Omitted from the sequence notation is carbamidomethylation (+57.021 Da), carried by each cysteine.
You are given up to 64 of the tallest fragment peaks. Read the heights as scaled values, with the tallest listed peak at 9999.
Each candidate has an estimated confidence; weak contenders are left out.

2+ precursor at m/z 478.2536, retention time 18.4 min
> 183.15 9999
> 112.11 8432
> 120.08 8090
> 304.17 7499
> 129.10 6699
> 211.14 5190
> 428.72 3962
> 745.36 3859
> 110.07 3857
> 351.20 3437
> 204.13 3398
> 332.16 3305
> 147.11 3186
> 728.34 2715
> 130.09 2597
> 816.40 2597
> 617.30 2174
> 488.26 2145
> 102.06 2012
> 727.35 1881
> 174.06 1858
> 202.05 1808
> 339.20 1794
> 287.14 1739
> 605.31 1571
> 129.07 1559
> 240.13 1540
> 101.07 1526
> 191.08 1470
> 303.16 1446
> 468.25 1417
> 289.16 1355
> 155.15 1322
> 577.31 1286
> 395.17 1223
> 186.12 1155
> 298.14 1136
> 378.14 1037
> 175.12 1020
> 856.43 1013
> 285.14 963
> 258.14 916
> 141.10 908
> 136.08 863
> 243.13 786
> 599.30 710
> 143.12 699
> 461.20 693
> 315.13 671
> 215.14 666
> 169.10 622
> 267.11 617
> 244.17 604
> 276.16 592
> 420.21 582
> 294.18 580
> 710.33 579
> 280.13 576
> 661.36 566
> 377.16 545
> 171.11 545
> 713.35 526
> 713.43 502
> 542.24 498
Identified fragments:
y1+ 147.11
y2+ 204.13
y3+ 351.20
y4+ 488.26
y7+ 745.36
b2+ 211.14
b5+ 468.25
b6+ 605.31
b6++ 303.16
y1-H2O+ 129.10
y1-NH3+ 130.09
y2-H2O+ 186.12
y6-NH3+ 599.30
y7-H2O+ 727.35
y7-NH3+ 728.34
a2+ 183.15
GA-CO internal 101.07
GA internal 129.07
HF internal 285.14
EGAH internal 395.17
imm(E) 102.06
imm(H) 110.07
imm(F) 120.08
Suggested sequence: IPEGAHFGK [probable]
Modified residues: none
Elemental formula: C44H66N12O12
Theoretical neutral mass: 954.4923 Da
Mass error: +0.3 ppm
Matched intensity: 54%
Cleavages seen: 5 of 8
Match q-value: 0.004
From protein: Scavenger receptor cysteine-rich type 1 protein M130 (Cd163, Q2VLH6)
Taxon: Mus musculus
Peptide ends: one end was not made by the enzyme

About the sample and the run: In terms of species, the sample is from Mus musculus. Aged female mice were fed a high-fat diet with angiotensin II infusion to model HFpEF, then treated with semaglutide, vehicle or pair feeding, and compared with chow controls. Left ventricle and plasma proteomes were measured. The sample: material: blood plasma. Digest: trypsin. Precursor fragmentation: HCD.